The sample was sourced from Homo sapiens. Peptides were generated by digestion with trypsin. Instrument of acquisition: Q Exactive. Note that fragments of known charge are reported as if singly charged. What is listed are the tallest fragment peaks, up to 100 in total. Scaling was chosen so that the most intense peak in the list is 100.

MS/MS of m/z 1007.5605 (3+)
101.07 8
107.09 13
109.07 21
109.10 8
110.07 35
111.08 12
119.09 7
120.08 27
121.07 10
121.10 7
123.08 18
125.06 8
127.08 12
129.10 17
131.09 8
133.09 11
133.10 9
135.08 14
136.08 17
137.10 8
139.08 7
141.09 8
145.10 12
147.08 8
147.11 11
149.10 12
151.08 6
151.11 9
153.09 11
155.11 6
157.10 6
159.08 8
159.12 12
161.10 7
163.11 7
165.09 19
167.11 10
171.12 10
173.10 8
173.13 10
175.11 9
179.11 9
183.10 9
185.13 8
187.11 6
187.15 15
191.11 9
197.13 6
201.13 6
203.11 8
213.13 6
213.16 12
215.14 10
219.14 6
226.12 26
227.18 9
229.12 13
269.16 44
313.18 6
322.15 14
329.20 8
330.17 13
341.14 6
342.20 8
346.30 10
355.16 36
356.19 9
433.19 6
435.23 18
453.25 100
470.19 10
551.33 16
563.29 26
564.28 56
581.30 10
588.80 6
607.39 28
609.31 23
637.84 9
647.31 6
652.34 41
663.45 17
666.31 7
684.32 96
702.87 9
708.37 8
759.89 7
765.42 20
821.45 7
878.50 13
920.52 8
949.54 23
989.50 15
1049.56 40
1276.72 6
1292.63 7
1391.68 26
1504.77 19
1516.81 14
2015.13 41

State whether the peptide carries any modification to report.
No reportable modification.

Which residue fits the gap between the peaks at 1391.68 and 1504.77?
The separation is 113.09, consistent with leucine or isoleucine (L/I) at residue mass 113.08.

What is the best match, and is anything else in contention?
TIDPQEPPWVEVLVEILLALLAQPSHL
Match confidence: 99%
Lower-ranked matches: none

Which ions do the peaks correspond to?
y2 269.16
y3 356.19
y4 453.25
y5 581.30
y6 652.34
y7 765.42
y8 878.50
y9 949.54
b2 215.14
b3 330.17
b6 684.32
b11 1292.63
b12 1391.68
b13 1504.77
y4-H2O 435.23
y5-H2O 563.29
y5-NH3 564.28
b2-H2O 197.13
b6-H2O 666.31
a2 187.15
internal PSH 322.15
internal DPQ 341.14
internal EVL 342.20
internal PQE 355.16
internal DPQE 470.19
internal PPWVE 609.31
Q immonium 101.07
H immonium 110.07

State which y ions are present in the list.
y2, y3, y4, y5, y6, y7, y8 and y9.

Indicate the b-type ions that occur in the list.
b2, b3, b6, b11, b12 and b13.

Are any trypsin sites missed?
No missed cleavages.

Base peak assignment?
m/z 453.25 represents y4, namely the last 4 residues (PSHL), charge 1+.